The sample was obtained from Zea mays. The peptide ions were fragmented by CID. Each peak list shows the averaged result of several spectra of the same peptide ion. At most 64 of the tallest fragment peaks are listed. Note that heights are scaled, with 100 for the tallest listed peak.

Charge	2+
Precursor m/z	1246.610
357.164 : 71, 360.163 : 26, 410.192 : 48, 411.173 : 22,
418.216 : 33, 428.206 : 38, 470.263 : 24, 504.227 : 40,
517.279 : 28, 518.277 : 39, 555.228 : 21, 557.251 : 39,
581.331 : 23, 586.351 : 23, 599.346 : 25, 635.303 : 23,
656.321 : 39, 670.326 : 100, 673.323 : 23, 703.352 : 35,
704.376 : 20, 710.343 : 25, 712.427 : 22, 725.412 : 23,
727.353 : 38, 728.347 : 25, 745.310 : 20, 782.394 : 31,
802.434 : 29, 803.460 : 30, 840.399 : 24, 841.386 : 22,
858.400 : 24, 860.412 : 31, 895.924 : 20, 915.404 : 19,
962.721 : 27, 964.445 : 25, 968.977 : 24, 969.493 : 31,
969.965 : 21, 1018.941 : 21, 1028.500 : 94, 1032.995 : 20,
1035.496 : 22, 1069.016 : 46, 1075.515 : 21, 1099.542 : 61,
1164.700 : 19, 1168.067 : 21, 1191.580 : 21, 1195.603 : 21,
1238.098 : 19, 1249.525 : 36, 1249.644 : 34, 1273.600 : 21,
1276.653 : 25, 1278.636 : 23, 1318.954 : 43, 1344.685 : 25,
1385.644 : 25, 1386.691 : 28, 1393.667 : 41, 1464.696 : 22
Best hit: EQVAELGMGLADSGANFVWVVGDK (prob. 99%)
Mods: none; Stretches of unproven order: E1-V3, G14-F17, V21-K24
Ions assigned:
m/z 357.164: b3
m/z 410.192: b4-18
m/z 411.173: b4-17
m/z 418.216: y4
m/z 428.206: b4
m/z 517.279: y5
m/z 557.251: b5
m/z 670.326: b6
m/z 703.352: y6
m/z 710.343: b7-17
m/z 727.353: b7
m/z 728.347: b7 isotope
m/z 802.434: y7
m/z 840.399: b8-18
m/z 841.386: b8-17
m/z 858.400: b8
m/z 915.404: b9
m/z 1028.500: b10
m/z 1032.995: y20^2+
m/z 1099.542: b11
m/z 1191.580: y11
m/z 1238.098: parent-17^2+
m/z 1278.636: y12
m/z 1393.667: y13
m/z 1464.696: y14